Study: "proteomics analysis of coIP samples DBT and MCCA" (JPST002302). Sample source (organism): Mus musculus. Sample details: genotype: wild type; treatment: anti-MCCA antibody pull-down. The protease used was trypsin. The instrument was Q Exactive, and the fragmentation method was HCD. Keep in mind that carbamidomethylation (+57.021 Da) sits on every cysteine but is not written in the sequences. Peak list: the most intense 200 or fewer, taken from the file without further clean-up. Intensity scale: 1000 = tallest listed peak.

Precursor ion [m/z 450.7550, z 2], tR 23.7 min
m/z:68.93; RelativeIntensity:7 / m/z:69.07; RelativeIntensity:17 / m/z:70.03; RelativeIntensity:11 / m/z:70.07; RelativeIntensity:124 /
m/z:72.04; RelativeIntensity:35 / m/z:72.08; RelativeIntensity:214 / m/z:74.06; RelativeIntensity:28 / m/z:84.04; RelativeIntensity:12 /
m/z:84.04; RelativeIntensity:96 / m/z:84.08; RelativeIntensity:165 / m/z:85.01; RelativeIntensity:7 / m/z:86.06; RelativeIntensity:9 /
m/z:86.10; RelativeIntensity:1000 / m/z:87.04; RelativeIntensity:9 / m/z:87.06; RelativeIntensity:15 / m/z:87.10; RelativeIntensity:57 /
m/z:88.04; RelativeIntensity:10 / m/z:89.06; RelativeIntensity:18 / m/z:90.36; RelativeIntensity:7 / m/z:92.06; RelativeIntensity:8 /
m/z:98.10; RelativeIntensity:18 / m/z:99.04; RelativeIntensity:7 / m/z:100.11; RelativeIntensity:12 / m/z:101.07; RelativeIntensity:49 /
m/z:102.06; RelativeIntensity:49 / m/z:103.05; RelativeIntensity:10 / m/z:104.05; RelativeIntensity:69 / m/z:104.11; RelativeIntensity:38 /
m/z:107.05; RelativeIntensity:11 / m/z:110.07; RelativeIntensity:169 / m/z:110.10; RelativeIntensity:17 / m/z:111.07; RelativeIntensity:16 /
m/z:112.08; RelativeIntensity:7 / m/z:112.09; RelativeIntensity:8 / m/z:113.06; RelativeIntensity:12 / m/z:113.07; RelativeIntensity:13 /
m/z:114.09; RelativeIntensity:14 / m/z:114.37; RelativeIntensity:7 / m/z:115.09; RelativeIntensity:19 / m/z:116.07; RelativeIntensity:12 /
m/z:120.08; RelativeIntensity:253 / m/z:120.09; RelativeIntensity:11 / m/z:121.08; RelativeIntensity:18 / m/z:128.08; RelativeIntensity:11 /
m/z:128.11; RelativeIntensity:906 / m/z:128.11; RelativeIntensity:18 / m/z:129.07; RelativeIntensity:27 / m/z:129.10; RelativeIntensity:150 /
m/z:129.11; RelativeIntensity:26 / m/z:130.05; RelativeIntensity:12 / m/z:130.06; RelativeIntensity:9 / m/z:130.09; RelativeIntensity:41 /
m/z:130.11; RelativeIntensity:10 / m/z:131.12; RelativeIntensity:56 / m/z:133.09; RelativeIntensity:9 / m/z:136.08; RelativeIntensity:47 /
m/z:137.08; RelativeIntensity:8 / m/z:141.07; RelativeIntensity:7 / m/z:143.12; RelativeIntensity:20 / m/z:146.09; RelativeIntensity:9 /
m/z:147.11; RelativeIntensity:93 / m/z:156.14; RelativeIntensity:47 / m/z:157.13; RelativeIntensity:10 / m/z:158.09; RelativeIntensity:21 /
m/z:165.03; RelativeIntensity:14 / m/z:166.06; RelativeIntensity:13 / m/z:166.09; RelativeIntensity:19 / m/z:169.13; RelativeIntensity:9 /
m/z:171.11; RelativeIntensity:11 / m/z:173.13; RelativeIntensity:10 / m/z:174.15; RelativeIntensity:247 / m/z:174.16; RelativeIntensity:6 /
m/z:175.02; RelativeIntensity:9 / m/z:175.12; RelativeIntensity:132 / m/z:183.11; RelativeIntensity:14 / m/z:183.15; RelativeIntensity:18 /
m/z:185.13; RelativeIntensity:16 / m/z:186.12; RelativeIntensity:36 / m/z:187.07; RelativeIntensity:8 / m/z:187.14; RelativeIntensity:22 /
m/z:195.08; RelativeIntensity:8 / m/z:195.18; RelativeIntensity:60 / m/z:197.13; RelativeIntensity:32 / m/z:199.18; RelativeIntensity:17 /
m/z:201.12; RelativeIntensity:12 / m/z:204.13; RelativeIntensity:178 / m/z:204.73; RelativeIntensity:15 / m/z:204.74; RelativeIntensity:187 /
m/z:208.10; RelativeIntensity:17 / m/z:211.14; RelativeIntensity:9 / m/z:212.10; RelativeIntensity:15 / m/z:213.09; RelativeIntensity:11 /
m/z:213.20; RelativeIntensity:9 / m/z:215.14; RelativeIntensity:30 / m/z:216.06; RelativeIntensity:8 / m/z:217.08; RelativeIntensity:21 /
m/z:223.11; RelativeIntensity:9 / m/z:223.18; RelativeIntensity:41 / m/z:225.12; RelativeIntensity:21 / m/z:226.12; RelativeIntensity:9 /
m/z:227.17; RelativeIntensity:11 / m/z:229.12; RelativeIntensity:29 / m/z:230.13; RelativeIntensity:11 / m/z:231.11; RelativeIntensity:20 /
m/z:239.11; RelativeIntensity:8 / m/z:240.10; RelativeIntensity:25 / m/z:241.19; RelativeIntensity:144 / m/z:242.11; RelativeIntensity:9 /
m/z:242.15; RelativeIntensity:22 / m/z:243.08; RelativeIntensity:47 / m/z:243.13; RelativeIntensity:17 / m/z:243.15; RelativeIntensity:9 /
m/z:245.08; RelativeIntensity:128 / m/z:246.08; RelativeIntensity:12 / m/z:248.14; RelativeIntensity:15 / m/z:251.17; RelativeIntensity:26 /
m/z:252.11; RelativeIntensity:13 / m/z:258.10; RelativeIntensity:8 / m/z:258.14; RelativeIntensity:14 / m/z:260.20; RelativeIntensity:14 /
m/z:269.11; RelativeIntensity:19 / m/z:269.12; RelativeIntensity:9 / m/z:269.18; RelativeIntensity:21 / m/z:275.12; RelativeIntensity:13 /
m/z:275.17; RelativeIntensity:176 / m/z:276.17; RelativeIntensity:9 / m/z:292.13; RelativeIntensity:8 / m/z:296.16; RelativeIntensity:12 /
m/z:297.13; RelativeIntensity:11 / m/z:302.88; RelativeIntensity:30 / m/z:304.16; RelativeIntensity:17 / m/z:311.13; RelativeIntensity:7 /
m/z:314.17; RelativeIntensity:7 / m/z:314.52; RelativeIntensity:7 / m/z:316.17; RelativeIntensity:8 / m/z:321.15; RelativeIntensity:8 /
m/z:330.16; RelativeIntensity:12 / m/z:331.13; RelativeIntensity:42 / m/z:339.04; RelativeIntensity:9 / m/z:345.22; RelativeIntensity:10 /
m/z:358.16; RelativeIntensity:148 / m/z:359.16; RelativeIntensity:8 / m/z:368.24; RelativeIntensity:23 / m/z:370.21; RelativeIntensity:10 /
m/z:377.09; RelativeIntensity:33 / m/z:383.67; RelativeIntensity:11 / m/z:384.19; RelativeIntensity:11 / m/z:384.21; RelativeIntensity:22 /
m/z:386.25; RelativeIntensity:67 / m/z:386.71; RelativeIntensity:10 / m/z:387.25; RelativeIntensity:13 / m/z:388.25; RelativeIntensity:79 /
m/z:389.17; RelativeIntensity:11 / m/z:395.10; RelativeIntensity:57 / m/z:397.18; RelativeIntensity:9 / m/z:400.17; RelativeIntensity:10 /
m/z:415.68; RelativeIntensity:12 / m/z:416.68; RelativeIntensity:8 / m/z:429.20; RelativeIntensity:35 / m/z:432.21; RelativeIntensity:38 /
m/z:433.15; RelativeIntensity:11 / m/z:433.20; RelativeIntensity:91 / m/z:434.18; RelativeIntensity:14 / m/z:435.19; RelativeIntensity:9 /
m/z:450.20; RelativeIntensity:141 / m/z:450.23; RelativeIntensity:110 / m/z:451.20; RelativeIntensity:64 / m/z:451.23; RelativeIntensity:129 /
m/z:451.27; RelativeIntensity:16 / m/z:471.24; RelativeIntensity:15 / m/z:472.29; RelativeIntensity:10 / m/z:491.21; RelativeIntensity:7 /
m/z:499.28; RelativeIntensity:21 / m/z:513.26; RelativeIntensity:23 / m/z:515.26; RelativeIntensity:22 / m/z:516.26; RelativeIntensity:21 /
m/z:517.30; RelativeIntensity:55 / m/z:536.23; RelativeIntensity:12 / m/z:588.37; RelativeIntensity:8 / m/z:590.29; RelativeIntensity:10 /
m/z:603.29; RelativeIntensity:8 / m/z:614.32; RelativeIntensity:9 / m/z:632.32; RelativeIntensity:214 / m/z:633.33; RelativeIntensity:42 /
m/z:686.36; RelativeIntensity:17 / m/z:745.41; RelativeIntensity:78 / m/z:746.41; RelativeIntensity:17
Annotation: 147.11 is y1 +K | 204.13 is y2 +G | 275.17 is y3 +A | 388.25 is y4 +L | 517.30 is y5 +E | 632.32 is y6 +D | 745.41 is y7 +L | 269.18 is b2 +[+42.0106]-LL | 384.21 is b3 +D | 513.26 is b4 +E | 129.10 is y1-H2O | 130.09 is y1-NH3 | 186.12 is y2-H2O | 258.14 is y3-NH3 | 499.28 is y5-H2O | 614.32 is y6-H2O | 251.17 is b2-H2O | 128.11 is a1 | 241.19 is a2 | 101.07 is AG-CO internal | 129.07 is AG internal | 157.13 is LA-CO internal | 185.13 is LA internal | 201.12 is LD-CO internal | 215.14 is EL-CO internal | 217.08 is DE-CO internal | 225.12 is EL-H2O internal | 229.12 is LD internal | 242.15 is LAG internal | 243.13 is EL internal | 245.08 is DE internal | 296.16 is ELA-H2O internal | 314.17 is ELA internal | 358.16 is LDE internal | 429.20 is DELA internal | 471.24 is LDEL internal | 84.04 is immonium E-H2O | 84.08 is immonium K-NH3 | 86.10 is immonium L/I | 88.04 is immonium D | 102.06 is immonium E | 87.10 is immonium L/I iso1 | 246.08 is DE internal iso1 | 276.17 is y3 iso1 | 359.16 is LDE internal iso1 | 633.33 is y6 iso1 | 746.41 is y7 iso1
Proposed peptide: [+42.0106]-LLDELAGK (90%)
Modified residues: acetylation on the N-terminus | Molecular formula: C40H69N9O14 | Error: -1.1 ppm | Explained intensity: 52% | Cleavages seen: 7 of 7 | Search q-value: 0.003 | Taxon: Mus musculus | Order not shown by the fragments: none